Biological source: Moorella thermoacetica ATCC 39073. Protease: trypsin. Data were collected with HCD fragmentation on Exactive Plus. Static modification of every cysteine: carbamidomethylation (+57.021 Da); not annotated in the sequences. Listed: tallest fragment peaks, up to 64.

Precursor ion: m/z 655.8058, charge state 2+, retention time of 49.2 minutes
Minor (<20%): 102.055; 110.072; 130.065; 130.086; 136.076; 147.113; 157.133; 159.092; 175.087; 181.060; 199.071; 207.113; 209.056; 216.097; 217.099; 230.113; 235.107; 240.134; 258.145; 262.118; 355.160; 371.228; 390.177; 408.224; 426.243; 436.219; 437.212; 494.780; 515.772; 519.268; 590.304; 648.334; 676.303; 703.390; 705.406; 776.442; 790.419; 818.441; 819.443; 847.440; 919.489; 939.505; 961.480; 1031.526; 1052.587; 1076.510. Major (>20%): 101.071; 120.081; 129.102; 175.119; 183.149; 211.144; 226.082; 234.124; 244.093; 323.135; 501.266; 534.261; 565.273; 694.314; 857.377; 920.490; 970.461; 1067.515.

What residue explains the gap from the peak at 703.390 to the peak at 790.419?
A difference of 87.029 is observed; it matches serine (S), residue mass 87.032.

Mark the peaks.
175.119: y1 +R, 519.268: y4 +SWA, 590.304: y5 +A, 703.390: y6 +L, 790.419: y7 +S, 847.440: y8 +G, 961.480: y9 +N, 1076.510: y10 +D, 235.107: b2 +FS, 217.099: b2-H2O, 207.113: a2, 240.134: internal-GSL-H2O, 258.145: internal-GSL, 120.081: imm(F), 159.092: imm(W)

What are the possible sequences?
FSDNGSLASWAR
Posterior probability: 90%
Alternatives: none
Looks chimeric with: ENPLYEQFDR, 2+, precursor 655.80. Ions: 244.093: b2, 437.212: y3, 565.273: y4, 694.314: y5, 857.377: y6, 970.461: y7, 1067.515: y8